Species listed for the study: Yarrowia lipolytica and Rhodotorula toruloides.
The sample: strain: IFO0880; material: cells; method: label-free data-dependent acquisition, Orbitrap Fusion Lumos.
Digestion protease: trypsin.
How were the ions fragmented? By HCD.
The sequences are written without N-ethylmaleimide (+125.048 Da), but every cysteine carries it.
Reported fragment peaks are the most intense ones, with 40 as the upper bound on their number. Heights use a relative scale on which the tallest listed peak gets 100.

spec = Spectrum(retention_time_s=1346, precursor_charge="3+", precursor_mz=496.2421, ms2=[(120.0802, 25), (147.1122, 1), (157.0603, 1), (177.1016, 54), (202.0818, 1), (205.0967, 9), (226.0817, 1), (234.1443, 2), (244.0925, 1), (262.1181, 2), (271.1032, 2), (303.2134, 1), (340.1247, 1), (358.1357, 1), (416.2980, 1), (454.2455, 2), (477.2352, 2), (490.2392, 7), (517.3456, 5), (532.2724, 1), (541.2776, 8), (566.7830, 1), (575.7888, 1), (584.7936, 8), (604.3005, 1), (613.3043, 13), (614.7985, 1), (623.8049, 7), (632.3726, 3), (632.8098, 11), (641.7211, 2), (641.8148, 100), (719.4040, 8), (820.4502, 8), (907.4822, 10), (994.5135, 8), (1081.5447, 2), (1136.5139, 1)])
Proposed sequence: GFGGSSSSTSDTLRK
Est. probability: 99%
Other possibilities: none close
Modifications: none
Formula: C60H99N19O25
Monoisotopic mass: 1485.7059 Da
Error: -1.0 ppm
Cleavages seen: 14 of 14
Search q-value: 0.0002
Source protein: BY PROTMAP: gi|472585001|gb|EMS22576.1| Heterokaryon incompatibility Het-C family protein [Rhodosporidium toruloides NP11] gi|647400862|emb|CDR46688.1| RHTO0S13e00210g1_1 [Rhodosporidium toruloides] (FGENESH: predicted gene_3.270, A0A0K3CAQ1)
Residues: 321-335
Taxon: Rhodotorula toruloides
Observed mass: 1485.704 Da
What each peak is: 641.8148: y13++, 177.1016: a2+, 120.0802: Imm-F, 613.3043: y12++, 632.8098: y13-H2O++, 907.4822: y8+, 205.0967: b2+, 584.7936: y11++, 719.4040: y6+, 541.2776: y10++, 820.4502: y7+, 994.5135: y9+, 490.2392: precursor-H2O+++, 517.3456: y4+, 632.3726: y5+, 477.2352: y14+++, 1081.5447: y10+, 454.2455: y8++, 262.1181: b3+, 202.0818: internal-GGS, 575.7888: y11-H2O++, 303.2134: y2+, 604.3005: y12-H2O++, 147.1122: y1+, 416.2980: y3+, 532.2724: y10-H2O++